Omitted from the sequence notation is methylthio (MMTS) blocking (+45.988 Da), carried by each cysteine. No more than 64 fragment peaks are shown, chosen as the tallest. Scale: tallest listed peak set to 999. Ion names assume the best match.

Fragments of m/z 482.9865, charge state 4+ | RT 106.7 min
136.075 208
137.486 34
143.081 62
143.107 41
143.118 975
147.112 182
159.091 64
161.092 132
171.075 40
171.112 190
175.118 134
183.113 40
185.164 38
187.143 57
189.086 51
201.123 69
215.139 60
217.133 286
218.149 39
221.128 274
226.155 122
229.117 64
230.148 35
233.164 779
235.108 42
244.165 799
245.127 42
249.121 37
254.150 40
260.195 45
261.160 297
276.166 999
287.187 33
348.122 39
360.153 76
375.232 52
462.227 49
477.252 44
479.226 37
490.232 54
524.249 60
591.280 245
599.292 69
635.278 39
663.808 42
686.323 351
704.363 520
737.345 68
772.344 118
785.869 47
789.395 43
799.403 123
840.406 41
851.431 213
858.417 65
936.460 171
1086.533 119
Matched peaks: y1 +R at 175.118, y2 +T at 276.166, y4 +AD at 462.227, y5 +H at 599.292, y6 +S at 686.323, y7 +I at 799.403, y8 +H at 936.460, y11++ +DFQ at 663.808, y12++ +F at 737.345, y13++ +P at 785.869, y13+++ at 524.249, b2 +GI at 171.112, a2 at 143.118, a3 at 230.148, int(PFD) at 360.153, int(PFDFQ) at 635.278, int(PFDFQH) at 772.344
Peptide call: GISTPFDFQHISHADTR
Conf.: 0.99
PTMs: none
Precursor error: -0.4 ppm
Matched intensity: 39%
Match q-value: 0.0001
From protein: GTPase-interacting component 2 (GIC2, Q06648)
Residues: 133-149
Species: Saccharomyces cerevisiae

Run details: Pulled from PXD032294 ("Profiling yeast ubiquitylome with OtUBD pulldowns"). Sample from Saccharomyces cerevisiae. Conditions of this sample: material: whole cell lysate, affinity pulldown eluate; medium: YPD; time: mid-exponential phase. The protein sample was treated with trypsin for digestion. Which instrument? Q Exactive.